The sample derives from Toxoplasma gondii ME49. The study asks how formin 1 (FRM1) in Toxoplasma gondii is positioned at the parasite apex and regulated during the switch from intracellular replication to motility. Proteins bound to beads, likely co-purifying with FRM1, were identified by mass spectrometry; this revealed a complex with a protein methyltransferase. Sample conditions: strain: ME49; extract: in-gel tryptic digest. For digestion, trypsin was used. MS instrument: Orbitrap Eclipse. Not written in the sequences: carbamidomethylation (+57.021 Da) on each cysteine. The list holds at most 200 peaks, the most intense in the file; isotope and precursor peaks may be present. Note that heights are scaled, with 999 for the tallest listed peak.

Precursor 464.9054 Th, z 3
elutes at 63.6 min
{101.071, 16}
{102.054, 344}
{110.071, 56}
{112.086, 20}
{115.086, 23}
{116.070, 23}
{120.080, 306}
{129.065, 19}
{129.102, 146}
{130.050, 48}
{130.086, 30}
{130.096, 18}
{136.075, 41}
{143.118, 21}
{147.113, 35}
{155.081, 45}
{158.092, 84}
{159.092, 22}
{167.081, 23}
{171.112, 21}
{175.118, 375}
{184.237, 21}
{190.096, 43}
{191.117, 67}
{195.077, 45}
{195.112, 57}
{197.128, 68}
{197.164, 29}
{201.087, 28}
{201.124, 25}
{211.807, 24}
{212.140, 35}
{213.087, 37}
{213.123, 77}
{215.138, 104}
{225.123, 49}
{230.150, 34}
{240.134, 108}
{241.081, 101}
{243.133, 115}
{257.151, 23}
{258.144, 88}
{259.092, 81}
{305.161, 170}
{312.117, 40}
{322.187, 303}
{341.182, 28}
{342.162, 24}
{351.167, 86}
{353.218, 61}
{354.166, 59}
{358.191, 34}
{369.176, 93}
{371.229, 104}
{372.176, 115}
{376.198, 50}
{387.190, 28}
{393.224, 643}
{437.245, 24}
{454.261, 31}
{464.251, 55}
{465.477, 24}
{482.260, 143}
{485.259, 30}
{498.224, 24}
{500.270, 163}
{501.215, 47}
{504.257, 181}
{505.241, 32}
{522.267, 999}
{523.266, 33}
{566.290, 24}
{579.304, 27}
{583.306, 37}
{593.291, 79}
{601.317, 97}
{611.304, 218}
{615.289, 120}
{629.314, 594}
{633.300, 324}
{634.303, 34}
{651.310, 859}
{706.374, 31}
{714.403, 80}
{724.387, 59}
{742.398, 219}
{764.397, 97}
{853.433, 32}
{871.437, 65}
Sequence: KELEELEEAFR, 98%
Monoisotopic mass: 1391.6933 Da | Error: +0.8 ppm | Bonds covered: 9 of 10 | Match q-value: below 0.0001 | Protein match: Alanine--tRNA ligase (TGME49_219540, S8EMZ1) | Position in protein: 1083-1093 | Taxon: Toxoplasma gondii | Measured neutral mass: 1391.694 Da
Ion assignments:
m/z 102.054: immonium E
m/z 112.086: immonium R-NH3
m/z 120.080: immonium F
m/z 158.092: y1-NH3
m/z 175.118: y1
m/z 201.087: internal-EA
m/z 215.138: internal-EL-CO
m/z 225.123: internal-EL-H2O
m/z 230.150: a2
m/z 240.134: b2-H2O
m/z 241.081: internal-EE-H2O
m/z 243.133: internal-EL
m/z 258.144: b2
m/z 259.092: internal-EE
m/z 305.161: y2-NH3
m/z 322.187: y2
m/z 353.218: b3-H2O
m/z 354.166: internal-ELE-H2O
m/z 371.229: b3
m/z 372.176: internal-ELE
m/z 376.198: y3-NH3
m/z 393.224: y3
m/z 482.260: b4-H2O
m/z 485.259: internal-LEEL
m/z 500.270: b4
m/z 501.215: internal-ELEE
m/z 504.257: y4-H2O
m/z 505.241: y4-NH3
m/z 522.267: y4
m/z 523.266: y4 iso1
m/z 601.317: a5
m/z 611.304: b5-H2O
m/z 629.314: b5
m/z 633.300: y5-H2O
m/z 634.303: y5-H2O iso1
m/z 651.310: y5
m/z 714.403: a6
m/z 724.387: b6-H2O
m/z 742.398: b6
m/z 764.397: y6
m/z 853.433: b7-H2O
m/z 871.437: b7